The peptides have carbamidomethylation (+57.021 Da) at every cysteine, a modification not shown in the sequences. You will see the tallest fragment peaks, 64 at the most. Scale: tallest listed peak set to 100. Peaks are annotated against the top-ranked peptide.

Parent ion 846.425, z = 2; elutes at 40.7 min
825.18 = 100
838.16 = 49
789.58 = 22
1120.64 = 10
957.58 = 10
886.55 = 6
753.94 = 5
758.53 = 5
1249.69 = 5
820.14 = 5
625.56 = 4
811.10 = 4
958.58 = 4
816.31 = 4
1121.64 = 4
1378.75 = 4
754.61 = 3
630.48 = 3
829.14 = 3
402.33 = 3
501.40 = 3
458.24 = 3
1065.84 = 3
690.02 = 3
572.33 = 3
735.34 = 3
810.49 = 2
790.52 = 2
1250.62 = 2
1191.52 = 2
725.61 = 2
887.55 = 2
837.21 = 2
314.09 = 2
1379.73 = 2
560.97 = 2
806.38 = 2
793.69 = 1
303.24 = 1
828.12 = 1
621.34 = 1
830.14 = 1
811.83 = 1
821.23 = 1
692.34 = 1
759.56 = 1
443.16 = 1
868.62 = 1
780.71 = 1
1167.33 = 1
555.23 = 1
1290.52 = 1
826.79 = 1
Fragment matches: y2 303.24; y3 402.33; y4 501.40; b6 572.33; y10 2+ 625.56; y5 630.48; y11 2+ 690.02; b7 735.34; y13 2+ 753.94; y6 758.53; y6 isotope 759.56; y14 2+ 789.58; b8 806.38; y7 886.55; y7 isotope 887.55; y8 957.58; y8 isotope 958.58; y9 1120.64; y9 isotope 1121.64; b11 1191.52; y10 1249.69; y10 isotope 1250.62; y11 1378.75; y11 isotope 1379.73
Top candidate: [+43.0058]-AAGAEEYAQQEVVKR
P(correct): 85%
Formula: C71H114N22O26
Calculated monoisotopic mass: 1690.8275 Da
Cleavages seen: 12 of 14
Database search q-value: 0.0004
Source protein: 2',3'-cyclic-nucleotide 3'-phosphodiesterase (Cnp, P16330)
Location: 261-275
Precursor neutral mass: 1690.835 Da
Order not fixed by the main ion series: G3-A4, K14-R15

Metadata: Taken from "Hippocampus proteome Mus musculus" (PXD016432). This one is from Mus musculus. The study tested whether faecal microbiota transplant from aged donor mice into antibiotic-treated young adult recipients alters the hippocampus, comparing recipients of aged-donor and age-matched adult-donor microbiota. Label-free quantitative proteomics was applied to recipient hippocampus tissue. The peptides come from proteins digested with trypsin. The instrument was Orbitrap Fusion ETD, and the fragmentation method was CID. Fragment m/z values are accurate only to about 0.5.